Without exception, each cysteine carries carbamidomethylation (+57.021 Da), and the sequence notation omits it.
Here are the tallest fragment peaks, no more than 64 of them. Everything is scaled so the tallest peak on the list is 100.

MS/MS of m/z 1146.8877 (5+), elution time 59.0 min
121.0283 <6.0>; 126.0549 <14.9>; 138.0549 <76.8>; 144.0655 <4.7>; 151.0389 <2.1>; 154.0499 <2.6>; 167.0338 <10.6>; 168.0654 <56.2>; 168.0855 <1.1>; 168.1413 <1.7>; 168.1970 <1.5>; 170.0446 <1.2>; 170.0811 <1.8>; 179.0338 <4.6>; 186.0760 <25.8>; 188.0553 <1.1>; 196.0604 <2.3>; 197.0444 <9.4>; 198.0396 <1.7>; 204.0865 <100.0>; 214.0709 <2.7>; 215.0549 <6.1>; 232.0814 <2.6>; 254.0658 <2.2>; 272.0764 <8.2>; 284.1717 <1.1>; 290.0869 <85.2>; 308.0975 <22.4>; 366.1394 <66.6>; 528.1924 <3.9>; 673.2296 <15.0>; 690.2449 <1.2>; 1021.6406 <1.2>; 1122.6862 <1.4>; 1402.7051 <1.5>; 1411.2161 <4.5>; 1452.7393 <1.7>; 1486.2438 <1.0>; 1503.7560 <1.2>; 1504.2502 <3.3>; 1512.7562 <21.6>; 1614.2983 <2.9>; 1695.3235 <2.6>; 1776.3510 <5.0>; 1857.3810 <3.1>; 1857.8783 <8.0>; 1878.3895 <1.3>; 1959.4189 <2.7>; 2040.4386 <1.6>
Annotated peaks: -
Call: unknown
Neutral mass: 5729.402 Da

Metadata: Sample from Mus musculus. Recorded for this sample: material: blood plasma. Protease for the digest: trypsin. Ion dissociation was performed by HCD.